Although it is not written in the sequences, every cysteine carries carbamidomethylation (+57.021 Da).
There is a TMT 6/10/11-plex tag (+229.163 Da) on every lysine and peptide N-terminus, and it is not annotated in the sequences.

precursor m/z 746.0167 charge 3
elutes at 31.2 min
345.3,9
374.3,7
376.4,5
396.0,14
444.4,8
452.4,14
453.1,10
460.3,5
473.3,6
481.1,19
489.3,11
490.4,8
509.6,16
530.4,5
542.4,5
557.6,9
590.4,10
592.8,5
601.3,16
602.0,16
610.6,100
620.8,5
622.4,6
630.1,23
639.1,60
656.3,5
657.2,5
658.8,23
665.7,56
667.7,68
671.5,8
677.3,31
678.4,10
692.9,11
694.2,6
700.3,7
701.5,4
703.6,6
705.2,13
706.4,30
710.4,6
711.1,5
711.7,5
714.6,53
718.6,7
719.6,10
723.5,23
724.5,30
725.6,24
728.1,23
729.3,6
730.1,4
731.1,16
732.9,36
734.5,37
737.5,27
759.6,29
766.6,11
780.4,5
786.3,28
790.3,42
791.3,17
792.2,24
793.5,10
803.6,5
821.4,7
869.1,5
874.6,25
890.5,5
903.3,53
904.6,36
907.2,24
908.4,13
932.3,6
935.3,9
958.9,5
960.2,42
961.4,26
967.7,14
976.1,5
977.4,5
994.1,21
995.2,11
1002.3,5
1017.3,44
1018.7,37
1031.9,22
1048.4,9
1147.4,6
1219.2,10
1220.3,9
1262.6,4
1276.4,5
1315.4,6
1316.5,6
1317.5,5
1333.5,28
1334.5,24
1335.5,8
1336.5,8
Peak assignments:
- y5, 590.4
- y6, 705.2
- y7, 792.2
- y8, 907.2
- y9, 994.1
- y11, 1219.2
- y11++, 610.6
- y12, 1276.4
- y12++, 639.1
- y13, 1333.5
- y13++, 667.7
- y15++, 780.4
- b5, 677.3
- b6, 790.3
- b7, 903.3
- b8, 960.2
- b9, 1017.3
- b10++, 557.6
- b12++, 665.7
- b14++, 766.6
- b16++, 874.6
- b18++, 967.7
- y11-H2O++, 601.3
- b5 isotope, 678.4
- b6 isotope, 791.3
- y9 isotope, 995.2
- y11 isotope, 1220.3
- y13 isotope, 1334.5
Suggested sequence: GADGM(ox)ILGGPQSDSDTDAQR 0.99
Mods: oxidation on M5 | Calculated monoisotopic mass: 2235.0276 Da | Mass error: +0.3 ppm | Explained intensity: 46% | Residues the ladder does not order: G1-M5, D17-A18, Q19-R20

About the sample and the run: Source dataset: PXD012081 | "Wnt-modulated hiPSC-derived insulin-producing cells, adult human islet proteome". Sample source (organism): Homo sapiens. The enzyme used for digestion was trypsin. Instrument: Orbitrap Fusion, CID. Fragments were measured at unit resolution, so match them within 0.5 m/z.